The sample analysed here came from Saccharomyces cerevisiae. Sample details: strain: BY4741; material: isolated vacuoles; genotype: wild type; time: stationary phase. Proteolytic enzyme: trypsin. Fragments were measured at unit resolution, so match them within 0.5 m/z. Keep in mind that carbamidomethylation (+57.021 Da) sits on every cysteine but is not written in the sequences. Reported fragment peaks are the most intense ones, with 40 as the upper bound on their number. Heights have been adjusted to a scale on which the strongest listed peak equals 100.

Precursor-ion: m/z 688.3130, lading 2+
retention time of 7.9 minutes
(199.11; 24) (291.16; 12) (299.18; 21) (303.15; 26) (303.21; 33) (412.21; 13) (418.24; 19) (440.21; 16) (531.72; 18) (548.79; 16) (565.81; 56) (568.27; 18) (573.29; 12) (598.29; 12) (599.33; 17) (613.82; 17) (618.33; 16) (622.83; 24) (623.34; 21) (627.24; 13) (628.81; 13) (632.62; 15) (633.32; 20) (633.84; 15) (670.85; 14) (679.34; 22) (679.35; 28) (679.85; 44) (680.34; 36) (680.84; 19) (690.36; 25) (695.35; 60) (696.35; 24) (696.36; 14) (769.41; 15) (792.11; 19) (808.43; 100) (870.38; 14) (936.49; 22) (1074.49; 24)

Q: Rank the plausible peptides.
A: MNGHQLNYDQR (confident, 99%)

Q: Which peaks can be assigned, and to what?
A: y2 303.21, a4 412.21, y3 418.24, b4 440.21, y9^2+ 565.81, b5 568.27, y10^2+ 622.83, parent-18^2+ 679.35, y5 695.35, y5 13C 696.35, y6 808.43, y7 936.49

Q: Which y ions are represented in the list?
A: y2, y3, y5, y6, y7, y9 and y10.

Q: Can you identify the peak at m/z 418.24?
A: m/z 418.24 is assigned as y3, that is, the last 3 residues (DQR), charge 1+.

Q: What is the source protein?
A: Uncharacterized protein YMR160W (YMR160W, Q03823), residues 614 to 624.

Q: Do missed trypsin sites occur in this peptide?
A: None.